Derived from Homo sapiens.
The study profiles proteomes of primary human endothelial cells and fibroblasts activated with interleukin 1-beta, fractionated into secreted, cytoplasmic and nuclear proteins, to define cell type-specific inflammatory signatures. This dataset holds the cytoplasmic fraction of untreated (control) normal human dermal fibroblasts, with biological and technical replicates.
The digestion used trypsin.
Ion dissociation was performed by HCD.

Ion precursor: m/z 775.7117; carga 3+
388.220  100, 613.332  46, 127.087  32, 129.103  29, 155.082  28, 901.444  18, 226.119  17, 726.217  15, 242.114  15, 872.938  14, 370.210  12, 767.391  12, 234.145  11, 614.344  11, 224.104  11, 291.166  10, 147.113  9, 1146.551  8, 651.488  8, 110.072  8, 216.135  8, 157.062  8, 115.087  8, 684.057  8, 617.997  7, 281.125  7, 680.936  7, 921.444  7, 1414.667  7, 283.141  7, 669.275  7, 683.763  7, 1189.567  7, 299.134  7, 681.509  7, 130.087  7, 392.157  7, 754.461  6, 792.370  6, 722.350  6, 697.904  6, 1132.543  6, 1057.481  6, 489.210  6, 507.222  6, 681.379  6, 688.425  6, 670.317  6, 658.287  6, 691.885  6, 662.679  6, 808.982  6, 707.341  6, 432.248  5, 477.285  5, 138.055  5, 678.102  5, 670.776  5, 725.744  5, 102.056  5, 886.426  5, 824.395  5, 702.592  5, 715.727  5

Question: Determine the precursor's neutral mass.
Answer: In daltons, 2324.113, from (m/z − 1.00728) × 3.

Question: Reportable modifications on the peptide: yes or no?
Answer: Modifications to report: none.

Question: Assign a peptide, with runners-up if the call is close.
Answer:
* GPSGPQGPGGPPGPKGNSGEPGAPGSK: very high

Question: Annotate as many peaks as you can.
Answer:
147.11,y1
234.15,y2
291.17,y3
388.22,y4
613.33,y7
886.43,y10
1057.48,y12
767.39,y17^2+
872.94,y20^2+
901.44,y21^2+
155.08,b2
242.11,b3
299.13,b4
792.37,b10
129.10,y1-H2O
130.09,y1-NH3
216.14,y2-H2O
370.21,y4-H2O
224.10,b3-H2O
281.13,b4-H2O
507.22,b6-NH3
127.09,a2
226.12,int. PQ
283.14,int. GPQ
477.29,int. PPGPK
102.06,imm E